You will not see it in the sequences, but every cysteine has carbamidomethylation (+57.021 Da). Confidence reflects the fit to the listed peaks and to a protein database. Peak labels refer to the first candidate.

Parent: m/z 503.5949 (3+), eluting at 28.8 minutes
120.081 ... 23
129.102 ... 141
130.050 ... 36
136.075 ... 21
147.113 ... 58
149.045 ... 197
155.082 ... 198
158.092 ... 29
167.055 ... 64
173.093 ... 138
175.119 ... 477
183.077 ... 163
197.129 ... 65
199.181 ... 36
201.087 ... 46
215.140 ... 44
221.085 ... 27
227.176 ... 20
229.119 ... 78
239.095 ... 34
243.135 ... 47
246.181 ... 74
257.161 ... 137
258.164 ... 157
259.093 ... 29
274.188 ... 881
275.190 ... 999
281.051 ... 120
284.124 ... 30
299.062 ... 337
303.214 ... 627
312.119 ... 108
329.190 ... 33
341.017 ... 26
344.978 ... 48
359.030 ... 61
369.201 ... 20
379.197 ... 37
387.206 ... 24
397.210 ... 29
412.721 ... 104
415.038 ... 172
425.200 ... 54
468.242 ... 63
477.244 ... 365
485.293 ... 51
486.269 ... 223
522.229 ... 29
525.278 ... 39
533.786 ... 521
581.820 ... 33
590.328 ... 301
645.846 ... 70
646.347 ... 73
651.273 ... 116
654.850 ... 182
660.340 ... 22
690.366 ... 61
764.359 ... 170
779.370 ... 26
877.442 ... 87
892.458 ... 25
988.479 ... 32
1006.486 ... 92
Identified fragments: 175.119: y_1+; 303.214: y_2+; 412.721: y_6++; 477.244: y_7++; 533.786: y_8++; 590.328: y_9++; 654.850: y_10++; 690.366: y_11++; 201.087: b_2+; 158.092: y_1-NH3+; 468.242: y_7-H2O++; 525.278: y_8-NH3++; 581.820: y_9-NH3++; 645.846: y_10-H2O++; 183.077: b_2-H2O+; 312.119: b_3-H2O+; 425.200: b_4-H2O+; 173.093: a_2+; 199.181: internal LL-CO; 215.140: internal EL-CO; 227.176: internal LL; 243.135: internal EL; 522.229: internal SYRD; 136.075: Y immonium; 646.347: y_10-H2O++ 13C
Peptide matches:
* EAELLESYRDKR (99%)
Monoisotopic mass: 1507.7631 Da
Precursor error: -0.1 ppm
Bonds covered: 8 of 11
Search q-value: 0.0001
Order not shown by the fragments: S7-D10

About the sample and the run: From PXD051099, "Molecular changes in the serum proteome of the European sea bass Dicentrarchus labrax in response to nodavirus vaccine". Sample origin: Dicentrarchus labrax. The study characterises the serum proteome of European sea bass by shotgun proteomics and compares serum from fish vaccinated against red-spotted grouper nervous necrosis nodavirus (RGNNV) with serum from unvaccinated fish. Digest: trypsin. Analysis was carried out on Orbitrap Exploris 480.